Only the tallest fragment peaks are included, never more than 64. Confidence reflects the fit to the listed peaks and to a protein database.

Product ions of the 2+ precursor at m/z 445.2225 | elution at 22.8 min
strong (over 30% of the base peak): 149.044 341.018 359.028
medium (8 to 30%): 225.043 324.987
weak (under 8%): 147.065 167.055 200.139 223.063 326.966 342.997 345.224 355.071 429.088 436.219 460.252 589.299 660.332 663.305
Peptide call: QTAEDAVR (prob. 0.90)
Chemical formula: C35H60N12O15
Calculated monoisotopic mass: 888.4301 Da
Mass error: +0.4 ppm
Protein: Nicotinamidase/pyrazinamidase (pncA, I6XD65)
Protein positions: 141-148
Protein's organism: Mycobacterium tuberculosis
Measured neutral mass: 888.430 Da
Order taken from the database: Q1-T2, A6-R8
Fragment matches: 345.224 -> y3+, 436.219 -> parent-H2O++, 460.252 -> y4+, 589.299 -> y5+, 660.332 -> y6+

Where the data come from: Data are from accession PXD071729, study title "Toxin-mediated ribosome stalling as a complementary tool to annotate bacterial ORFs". The sample was sourced from Mycobacterium tuberculosis H37Rv. For digestion, trypsin was used. The data come from Orbitrap Eclipse.